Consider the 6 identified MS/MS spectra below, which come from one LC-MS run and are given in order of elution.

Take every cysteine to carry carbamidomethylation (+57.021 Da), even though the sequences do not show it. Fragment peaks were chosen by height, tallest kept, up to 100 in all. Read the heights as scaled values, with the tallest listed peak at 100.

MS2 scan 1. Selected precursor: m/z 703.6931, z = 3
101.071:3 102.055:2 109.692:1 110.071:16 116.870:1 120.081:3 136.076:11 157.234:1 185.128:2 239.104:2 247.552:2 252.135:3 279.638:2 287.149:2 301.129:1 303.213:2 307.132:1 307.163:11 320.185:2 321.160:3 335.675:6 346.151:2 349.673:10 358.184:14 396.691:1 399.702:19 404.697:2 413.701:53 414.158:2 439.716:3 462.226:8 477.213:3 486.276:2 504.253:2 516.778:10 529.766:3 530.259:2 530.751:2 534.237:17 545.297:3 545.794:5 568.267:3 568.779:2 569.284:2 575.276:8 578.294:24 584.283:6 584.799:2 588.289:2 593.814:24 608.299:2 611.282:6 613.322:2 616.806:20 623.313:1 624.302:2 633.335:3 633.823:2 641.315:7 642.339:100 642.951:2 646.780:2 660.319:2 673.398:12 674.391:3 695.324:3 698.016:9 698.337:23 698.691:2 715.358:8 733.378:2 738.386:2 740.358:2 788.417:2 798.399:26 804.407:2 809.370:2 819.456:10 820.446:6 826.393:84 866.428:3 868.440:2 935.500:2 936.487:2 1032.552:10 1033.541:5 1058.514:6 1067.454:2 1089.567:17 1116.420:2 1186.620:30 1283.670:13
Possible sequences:
- FREAHGQPPGPFDEQIRK 0.99
Peak assignments:
y2	303.213
y5	673.398
y6	788.417
y7	935.500
y8	1032.552
y8++	516.778
y9	1089.567
y10	1186.620
y10++	593.814
y11	1283.670
y11++	642.339
b4	504.253
b5	641.315
b5++	321.160
b6	698.337
b6++	349.673
b7	826.393
b7++	413.701
b8++	462.226
y11-H2O++	633.335
y11-NH3++	633.823
b2-NH3	287.149
b7-NH3	809.370
b7-H2O++	404.697
b10-H2O++	530.259
b10-NH3++	530.751
a5	613.322
a7	798.399
precursor-NH3+++	698.016
PPG internal	252.135
PPGPFD internal	611.282
Q immonium	101.071
E immonium	102.055
H immonium	110.071
F immonium	120.081

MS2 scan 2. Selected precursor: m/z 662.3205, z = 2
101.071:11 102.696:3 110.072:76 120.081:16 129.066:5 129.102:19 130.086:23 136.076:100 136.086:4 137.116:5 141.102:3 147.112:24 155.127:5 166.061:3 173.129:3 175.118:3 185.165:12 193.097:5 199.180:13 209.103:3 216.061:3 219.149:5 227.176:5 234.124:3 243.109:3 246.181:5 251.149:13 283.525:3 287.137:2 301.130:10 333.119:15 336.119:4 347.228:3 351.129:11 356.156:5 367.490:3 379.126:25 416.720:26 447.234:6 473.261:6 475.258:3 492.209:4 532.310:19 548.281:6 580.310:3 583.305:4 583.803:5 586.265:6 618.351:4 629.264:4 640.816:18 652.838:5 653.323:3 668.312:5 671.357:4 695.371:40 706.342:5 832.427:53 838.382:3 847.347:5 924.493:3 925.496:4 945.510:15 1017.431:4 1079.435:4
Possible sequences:
- [Carbamyl]-DGYIHYGQTVK 0.99
Peak assignments:
y1	147.112
y2	246.181
y3	347.228
y5	532.310
y6	695.371
y7	832.427
y7++	416.720
y8	945.510
y8++	473.261
y10++	583.305
b2	216.061
b3	379.126
b4	492.209
b5	629.264
y1-H2O	129.102
y1-NH3	130.086
a3	351.129
precursor-H2O++	653.323
IH internal	251.149
GQT internal	287.137
HY internal	301.130
Q immonium	101.071
H immonium	110.072
Y immonium	136.076
y10++ isotope	583.803

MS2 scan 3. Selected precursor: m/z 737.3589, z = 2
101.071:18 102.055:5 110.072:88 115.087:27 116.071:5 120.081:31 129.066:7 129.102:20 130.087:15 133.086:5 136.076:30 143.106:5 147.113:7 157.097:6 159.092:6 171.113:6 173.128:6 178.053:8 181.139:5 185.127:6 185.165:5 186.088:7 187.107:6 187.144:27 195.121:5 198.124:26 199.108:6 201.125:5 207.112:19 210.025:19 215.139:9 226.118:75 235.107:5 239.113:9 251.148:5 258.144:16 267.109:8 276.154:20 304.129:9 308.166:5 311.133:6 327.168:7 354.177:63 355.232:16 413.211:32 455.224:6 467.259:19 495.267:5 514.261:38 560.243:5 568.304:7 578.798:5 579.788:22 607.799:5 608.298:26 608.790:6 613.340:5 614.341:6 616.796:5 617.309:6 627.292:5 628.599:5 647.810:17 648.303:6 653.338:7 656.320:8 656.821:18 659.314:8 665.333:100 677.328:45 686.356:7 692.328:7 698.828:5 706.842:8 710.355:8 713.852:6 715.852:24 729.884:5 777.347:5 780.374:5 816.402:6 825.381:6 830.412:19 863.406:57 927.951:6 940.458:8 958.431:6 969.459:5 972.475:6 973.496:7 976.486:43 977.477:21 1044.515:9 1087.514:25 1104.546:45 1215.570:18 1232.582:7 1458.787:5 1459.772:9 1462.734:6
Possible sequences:
- [Carbamyl]-TPQQLWYTHEK 0.99
Peak assignments:
y1	147.113
y2	276.154
y3	413.211
y4	514.261
y5	677.328
y6	863.406
y7	976.486
y8	1104.546
y10++	665.333
y1-H2O	129.102
y1-NH3	130.087
y2-H2O	258.144
y5-H2O	659.314
y8-NH3	1087.514
y9-NH3	1215.570
y9-H2O++	607.799
y9-NH3++	608.298
y10-H2O++	656.320
y10-NH3++	656.821
b6-NH3	780.374
PQ-CO internal	198.124
PQ internal	226.118
TH internal	239.113
HE internal	267.109
PQQ internal	354.177
PQQL internal	467.259
PQQLW internal	653.338
PQQLWY internal	816.402
Q immonium	101.071
E immonium	102.055
H immonium	110.072
Y immonium	136.076
W immonium	159.092

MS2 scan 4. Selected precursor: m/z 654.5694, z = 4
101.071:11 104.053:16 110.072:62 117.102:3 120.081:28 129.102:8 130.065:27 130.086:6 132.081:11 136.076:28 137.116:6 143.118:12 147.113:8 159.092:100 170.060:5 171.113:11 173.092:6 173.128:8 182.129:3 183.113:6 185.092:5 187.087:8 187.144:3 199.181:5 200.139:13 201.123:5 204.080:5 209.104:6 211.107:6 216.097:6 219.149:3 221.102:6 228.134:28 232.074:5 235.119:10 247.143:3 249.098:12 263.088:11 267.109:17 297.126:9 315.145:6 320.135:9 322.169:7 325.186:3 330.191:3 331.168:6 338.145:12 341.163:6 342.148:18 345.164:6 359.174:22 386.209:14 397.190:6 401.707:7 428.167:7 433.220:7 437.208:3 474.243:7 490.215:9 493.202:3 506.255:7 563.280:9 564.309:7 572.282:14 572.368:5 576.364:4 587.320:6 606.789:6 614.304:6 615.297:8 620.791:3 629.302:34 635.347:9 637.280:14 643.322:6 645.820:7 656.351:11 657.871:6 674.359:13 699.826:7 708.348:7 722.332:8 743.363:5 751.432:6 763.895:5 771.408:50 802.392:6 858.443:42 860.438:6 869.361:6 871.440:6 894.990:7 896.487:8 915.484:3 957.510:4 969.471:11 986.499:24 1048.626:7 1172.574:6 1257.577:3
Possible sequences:
- HPISHAIDGTNNWWQSPSIQNGR 0.99
Peak assignments:
y4	474.243
y5	587.320
y6	674.359
y7	771.408
y7++	386.209
y8	858.443
y9	986.499
y10	1172.574
b2	235.119
b6	643.322
b6++	322.169
b8	871.440
b11++	572.282
b12	1257.577
b12++	629.302
b13++	722.332
y6-H2O	656.351
y9-NH3	969.471
b3-H2O	330.191
b10-H2O++	506.255
b11-H2O++	563.280
b12-NH3++	620.791
IS-CO internal	173.128
IS-H2O internal	183.113
SP internal	185.092
IS internal	201.123
HA internal	209.104
TN internal	216.097
WQ internal	315.145
Q immonium	101.071
H immonium	110.072
W immonium	159.092

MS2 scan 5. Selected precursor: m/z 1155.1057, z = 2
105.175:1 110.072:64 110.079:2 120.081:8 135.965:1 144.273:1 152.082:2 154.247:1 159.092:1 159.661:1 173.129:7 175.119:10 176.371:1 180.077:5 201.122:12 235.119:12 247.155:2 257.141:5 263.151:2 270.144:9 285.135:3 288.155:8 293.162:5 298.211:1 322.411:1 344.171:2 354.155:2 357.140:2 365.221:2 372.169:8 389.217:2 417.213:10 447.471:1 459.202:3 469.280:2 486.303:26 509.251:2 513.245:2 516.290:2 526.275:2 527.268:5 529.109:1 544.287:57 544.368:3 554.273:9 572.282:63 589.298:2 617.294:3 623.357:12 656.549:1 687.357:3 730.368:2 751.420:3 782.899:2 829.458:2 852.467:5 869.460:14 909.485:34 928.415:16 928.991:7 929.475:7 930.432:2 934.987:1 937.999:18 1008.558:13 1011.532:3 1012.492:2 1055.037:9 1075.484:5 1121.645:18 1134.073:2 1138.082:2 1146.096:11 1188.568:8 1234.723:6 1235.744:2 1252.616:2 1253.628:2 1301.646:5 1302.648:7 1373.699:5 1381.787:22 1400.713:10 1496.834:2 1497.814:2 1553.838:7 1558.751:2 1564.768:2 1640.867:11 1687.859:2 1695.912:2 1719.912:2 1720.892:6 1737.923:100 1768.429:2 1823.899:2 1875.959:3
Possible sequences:
- SISFHPSGDFILVGTQHPTLR 0.99
Peak assignments:
y1	175.119
y4	486.303
y5	623.357
y6	751.420
y7	852.467
y8	909.485
y9	1008.558
y10	1121.645
y11	1234.723
y12	1381.787
y13	1496.834
y14	1553.838
y15	1640.867
y16	1737.923
y16++	869.460
y17++	937.999
y18++	1011.532
y19++	1055.037
b2	201.122
b3	288.155
b5	572.282
b9	928.415
b10	1075.484
b11	1188.568
b12	1301.646
b13	1400.713
b17	1823.899
y4-NH3	469.280
y16-H2O	1719.912
y16-NH3	1720.892
y17-H2O++	928.991
y17-NH3++	929.475
b3-H2O	270.144
b4-H2O	417.213
b5-H2O	554.273
a2	173.129
a5	544.287
precursor-H2O++	1146.096
HP internal	235.119
FH-CO internal	257.141
FH internal	285.135
SFH-H2O internal	354.155
PSGD internal	357.140
SFH internal	372.169
PSGDFI internal	617.294
H immonium	110.072
F immonium	120.081
b12 isotope	1302.648

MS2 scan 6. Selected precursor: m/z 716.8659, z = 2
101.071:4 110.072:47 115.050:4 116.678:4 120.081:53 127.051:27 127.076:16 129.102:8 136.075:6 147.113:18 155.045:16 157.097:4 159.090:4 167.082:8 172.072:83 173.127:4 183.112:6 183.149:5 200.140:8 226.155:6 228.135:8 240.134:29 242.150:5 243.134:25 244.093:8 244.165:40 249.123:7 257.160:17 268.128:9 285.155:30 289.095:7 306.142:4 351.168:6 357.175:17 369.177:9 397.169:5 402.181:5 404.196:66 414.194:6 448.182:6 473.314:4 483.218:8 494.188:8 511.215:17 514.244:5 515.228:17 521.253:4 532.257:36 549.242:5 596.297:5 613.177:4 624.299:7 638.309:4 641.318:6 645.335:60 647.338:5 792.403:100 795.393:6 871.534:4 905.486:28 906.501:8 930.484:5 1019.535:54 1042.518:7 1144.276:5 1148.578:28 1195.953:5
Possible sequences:
- GNLENLFLQCPK 0.99
Peak assignments:
y1	147.113
y2	244.165
y3	404.196
y4	532.257
y5	645.335
y6	792.403
y7	905.486
y8	1019.535
y9	1148.578
b2	172.072
b3	285.155
b4	414.194
b6	641.318
y1-H2O	129.102
y2-H2O	226.155
y4-H2O	514.244
y4-NH3	515.228
b2-NH3	155.045
b3-NH3	268.128
b4-NH3	397.169
b5-NH3	511.215
b6-NH3	624.299
a3	257.160
NL-CO internal	200.140
NL internal	228.135
LQ internal	242.150
LE internal	243.134
EN internal	244.093
QC internal	289.095
NLE internal	357.175
LQC internal	402.181
Q immonium	101.071
F immonium	120.081

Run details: The sample was prepared from Homo sapiens. Sample conditions: material: cultured cells; method: SILAC triplex (light, medium, heavy), Q Exactive HCD DDA; mixed cell types: embryonic stem cells, embryonic stem cell-derived MSC, bone marrow-derived MSC; extract: chromatin-bound protein fraction; fraction: 8. Proteolysis was carried out with trypsin. Fragmented by HCD.